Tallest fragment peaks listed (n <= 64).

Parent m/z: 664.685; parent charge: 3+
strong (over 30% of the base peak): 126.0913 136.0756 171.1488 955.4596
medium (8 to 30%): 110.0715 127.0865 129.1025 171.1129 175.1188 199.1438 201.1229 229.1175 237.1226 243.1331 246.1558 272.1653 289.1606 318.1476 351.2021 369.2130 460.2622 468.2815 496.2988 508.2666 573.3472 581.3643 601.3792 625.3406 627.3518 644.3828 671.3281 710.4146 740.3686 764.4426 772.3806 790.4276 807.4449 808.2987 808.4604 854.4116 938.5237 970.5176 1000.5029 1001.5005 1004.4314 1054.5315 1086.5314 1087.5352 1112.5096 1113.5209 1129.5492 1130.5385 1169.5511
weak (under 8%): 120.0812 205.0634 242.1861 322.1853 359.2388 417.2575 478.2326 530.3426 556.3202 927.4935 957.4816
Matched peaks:
175.1188	y1 +R
246.1558	y2 +A
359.2388	y3 +L
496.2988	y4 +H
625.3406	y5 +E
740.3686	y6 +D
854.4116	y7 +N
955.4596	y8 +T
478.2326	y8++
1054.5315	y9 +V
1169.5511	y10 +D
369.2130	b3 +PTK[+42.0106]
468.2815	b4 +V
581.3643	b5 +I
710.4146	b6 +E
938.5237	b8 +LD
351.2021	b3-H2O
171.1129	a2
322.1853	int. HLA
110.0715	imm(H)
126.0913	imm(K(ac)-NH3)
Match: PTK[+42.0106]VIELDVTNDEHLAR, 99%
Elemental formula: C86H142N24O30
Monoisotopic mass: 1991.0324 Da
Intensity explained: 34%
Bond coverage: 14 of 16
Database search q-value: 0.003
Organism: Streptomyces coelicolor
Residues whose order the peaks leave open: P1-K3

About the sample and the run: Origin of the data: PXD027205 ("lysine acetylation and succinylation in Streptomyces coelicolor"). Taxon: Streptomyces coelicolor. Sample details: strain: M145; material: mycelium cells; medium: TSB with 50 mM glucose; time: log phase, 2 days. The digesting enzyme was trypsin. Instrument used: Q Exactive HF-X. Fragmentation used: HCD.